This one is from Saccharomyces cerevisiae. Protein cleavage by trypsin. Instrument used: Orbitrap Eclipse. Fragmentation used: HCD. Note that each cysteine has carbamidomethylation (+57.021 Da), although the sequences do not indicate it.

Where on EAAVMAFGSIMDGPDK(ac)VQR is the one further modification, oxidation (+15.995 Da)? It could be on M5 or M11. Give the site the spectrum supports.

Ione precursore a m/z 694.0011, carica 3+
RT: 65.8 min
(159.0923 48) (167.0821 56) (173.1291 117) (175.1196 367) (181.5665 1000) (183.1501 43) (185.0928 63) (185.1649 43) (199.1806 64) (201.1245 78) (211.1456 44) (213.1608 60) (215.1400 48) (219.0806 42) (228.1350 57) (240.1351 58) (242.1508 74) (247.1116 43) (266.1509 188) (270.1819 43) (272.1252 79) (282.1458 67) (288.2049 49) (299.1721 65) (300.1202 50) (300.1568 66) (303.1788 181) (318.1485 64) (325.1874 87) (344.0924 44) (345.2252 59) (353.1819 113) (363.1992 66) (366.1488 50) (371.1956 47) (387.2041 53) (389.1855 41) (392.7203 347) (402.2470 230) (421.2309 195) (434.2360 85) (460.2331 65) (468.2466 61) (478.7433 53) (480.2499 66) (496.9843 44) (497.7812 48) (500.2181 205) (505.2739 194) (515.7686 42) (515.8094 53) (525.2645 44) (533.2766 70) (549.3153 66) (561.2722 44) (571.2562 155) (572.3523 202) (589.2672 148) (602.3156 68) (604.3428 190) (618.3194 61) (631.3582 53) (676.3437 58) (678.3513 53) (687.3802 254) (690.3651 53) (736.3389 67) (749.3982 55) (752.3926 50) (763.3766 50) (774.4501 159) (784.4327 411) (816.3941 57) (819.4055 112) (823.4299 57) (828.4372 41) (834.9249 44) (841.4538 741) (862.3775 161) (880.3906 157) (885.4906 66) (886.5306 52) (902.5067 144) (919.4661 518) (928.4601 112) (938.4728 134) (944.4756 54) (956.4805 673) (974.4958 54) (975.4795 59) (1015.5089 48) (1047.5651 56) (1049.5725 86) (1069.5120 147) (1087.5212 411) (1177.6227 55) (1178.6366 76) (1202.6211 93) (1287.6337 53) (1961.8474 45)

Site assignment: M5 (EAAVM(ox)AFGSIMDGPDK(ac)VQR). b6 at 589.2672, b7 at 736.3389 and y9 at 1087.5212 will fit M5 but will not fit M11.

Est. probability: 99%
Peaks accounted for: 175.1196 -> y1, 303.1788 -> y2, 402.2470 -> y3, 572.3523 -> y4, 687.3802 -> y5, 784.4327 -> y6, 392.7203 -> y6^2, 841.4538 -> y7, 421.2309 -> y7^2, 956.4805 -> y8, 478.7433 -> y8^2, 1087.5212 -> y9, 1287.6337 -> y11, 272.1252 -> b3, 371.1956 -> b4, 589.2672 -> b6, 736.3389 -> b7, 880.3906 -> b9, 938.4728 -> y8-H2O, 1069.5120 -> y9-H2O, 353.1819 -> b4-H2O, 500.2181 -> b5-H2O, 525.2645 -> b6-CH4SO, 571.2562 -> b6-H2O, 816.3941 -> b9-CH4SO, 862.3775 -> b9-H2O, 561.2722 -> a6, 173.1291 -> SI-CO internal, 201.1245 -> SI internal, 219.0806 -> M(ox)A internal, 228.1350 -> VQ internal, 242.1508 -> AAV internal, 247.1116 -> VM(ox) internal, 270.1819 -> K(ac)V internal, 318.1485 -> AVM(ox) internal, 366.1488 -> M(ox)AF internal, 389.1855 -> AAVM(ox) internal